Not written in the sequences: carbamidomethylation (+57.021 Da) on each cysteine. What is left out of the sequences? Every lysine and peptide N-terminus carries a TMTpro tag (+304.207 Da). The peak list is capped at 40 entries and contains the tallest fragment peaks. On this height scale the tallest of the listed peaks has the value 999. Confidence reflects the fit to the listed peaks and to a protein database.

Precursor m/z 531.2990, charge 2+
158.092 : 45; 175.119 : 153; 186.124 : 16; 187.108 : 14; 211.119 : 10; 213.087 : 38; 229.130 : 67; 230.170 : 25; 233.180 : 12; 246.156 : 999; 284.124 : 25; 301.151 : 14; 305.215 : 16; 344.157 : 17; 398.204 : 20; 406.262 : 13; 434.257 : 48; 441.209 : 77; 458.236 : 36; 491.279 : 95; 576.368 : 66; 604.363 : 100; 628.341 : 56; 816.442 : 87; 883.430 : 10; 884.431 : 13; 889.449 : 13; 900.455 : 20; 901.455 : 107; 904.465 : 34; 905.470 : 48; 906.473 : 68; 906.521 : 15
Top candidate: EGIPDAR - near certain, 98%
PTMs: only the fixed ones
Theoretical neutral mass: 1060.5838 Da
Backbone bonds with an ion: 5 of 6
From protein: Complement C3 (C3, P01026)
Taxon: Rattus norvegicus
Order not fixed by the main ion series: P4-D5
Annotated peaks: [(175.12, "y1"), (246.16, "y2"), (458.24, "y4"), (628.34, "y6"), (434.26, "b1"), (491.28, "b2"), (604.36, "b3"), (816.44, "b5"), (158.09, "y1-17"), (229.13, "y2-17"), (344.16, "y3-17"), (441.21, "y4-17"), (406.26, "a1"), (576.37, "a3"), (213.09, "int(PD)"), (284.12, "int(PDA)"), (305.22, "cleaved tag")]

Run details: The sample under study is from Rattus norvegicus. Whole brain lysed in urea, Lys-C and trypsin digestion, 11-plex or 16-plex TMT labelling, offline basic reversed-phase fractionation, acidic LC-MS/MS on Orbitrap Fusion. Sample conditions: material: whole brain. The proteins had been digested by trypsin. Setup: Orbitrap Fusion, HCD.